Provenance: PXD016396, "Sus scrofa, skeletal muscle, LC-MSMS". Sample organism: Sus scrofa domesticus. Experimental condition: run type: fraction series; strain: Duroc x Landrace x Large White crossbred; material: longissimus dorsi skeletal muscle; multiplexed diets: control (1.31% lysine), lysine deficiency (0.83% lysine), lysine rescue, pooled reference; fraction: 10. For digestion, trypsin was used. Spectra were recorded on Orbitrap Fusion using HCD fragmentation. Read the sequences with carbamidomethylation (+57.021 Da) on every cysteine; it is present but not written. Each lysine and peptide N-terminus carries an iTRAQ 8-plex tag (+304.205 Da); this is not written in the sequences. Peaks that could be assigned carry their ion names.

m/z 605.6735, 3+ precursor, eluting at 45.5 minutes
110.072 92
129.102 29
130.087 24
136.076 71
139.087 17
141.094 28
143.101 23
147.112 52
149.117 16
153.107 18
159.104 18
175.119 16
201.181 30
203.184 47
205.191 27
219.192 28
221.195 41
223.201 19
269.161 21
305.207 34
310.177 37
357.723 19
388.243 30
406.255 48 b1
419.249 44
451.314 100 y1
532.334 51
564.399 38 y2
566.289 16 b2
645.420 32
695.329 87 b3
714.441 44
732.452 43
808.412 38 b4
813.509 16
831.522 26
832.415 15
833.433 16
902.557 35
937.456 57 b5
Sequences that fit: {"TCEIEVSQLK": "99%"}
Calculated monoisotopic mass: 1814.0069 Da | Matched intensity: 27%